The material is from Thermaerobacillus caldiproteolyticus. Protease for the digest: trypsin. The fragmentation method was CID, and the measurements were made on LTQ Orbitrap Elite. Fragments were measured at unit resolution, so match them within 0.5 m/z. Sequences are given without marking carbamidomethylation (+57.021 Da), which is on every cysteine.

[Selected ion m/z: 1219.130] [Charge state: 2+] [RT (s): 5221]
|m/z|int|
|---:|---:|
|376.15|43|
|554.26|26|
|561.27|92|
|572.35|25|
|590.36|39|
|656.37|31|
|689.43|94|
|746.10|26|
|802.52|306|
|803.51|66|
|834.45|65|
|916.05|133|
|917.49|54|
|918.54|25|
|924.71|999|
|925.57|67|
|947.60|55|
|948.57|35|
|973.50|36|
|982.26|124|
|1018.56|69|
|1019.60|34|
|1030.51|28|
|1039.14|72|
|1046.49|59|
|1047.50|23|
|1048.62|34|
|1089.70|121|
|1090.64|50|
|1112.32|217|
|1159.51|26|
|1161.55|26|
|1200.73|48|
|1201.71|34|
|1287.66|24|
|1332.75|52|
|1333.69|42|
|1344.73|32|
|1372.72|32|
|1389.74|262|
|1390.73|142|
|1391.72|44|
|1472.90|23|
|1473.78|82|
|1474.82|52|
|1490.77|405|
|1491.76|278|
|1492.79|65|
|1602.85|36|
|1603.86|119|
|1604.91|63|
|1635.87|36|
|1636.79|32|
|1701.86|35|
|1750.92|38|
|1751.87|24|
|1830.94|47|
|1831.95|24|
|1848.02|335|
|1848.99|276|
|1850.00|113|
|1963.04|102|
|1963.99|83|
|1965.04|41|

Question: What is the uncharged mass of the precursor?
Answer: Using (m/z − 1.00728) × 2, the mass is 2436.245 Da.

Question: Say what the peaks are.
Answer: 561.27 y5 | 689.43 y6 | 802.52 y7 | 917.49 y8 | 1018.56 y9 | 1089.70 y10 | 1332.75 y12 | 1389.74 y13 | 1490.77 y14 | 746.10 y14²⁺ | 1603.86 y15 | 1750.92 y16 | 1848.02 y17 | 924.71 y17²⁺ | 1963.04 y18 | 982.26 y18²⁺ | 1112.32 y20²⁺ | 590.36 b5 | 834.45 b7 | 947.60 b8 | 1048.62 b9 | 1635.87 b15 | 1200.73 y11-H2O | 1372.72 y13-NH3 | 1472.90 y14-H2O | 1473.78 y14-NH3 | 1830.94 y17-NH3 | 572.35 b5-H2O | 1030.51 b9-H2O | 803.51 y7 M+1 | 918.54 y8 M+1 | 948.57 b8 M+1 | 1019.60 y9 M+1 | 1090.64 y10 M+1 | 1333.69 y12 M+1 | 1390.73 y13 M+1 | 1474.82 y14-NH3 M+1 | 1491.76 y14 M+1 | 1604.91 y15 M+1 | 1636.79 b15 M+1 | 1751.87 y16 M+1 | 1831.95 y17-NH3 M+1 | 1848.99 y17 M+1 | 1963.99 y18 M+1

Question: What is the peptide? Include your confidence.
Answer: TIFIDPFITGNEATDLKADEVK (99%)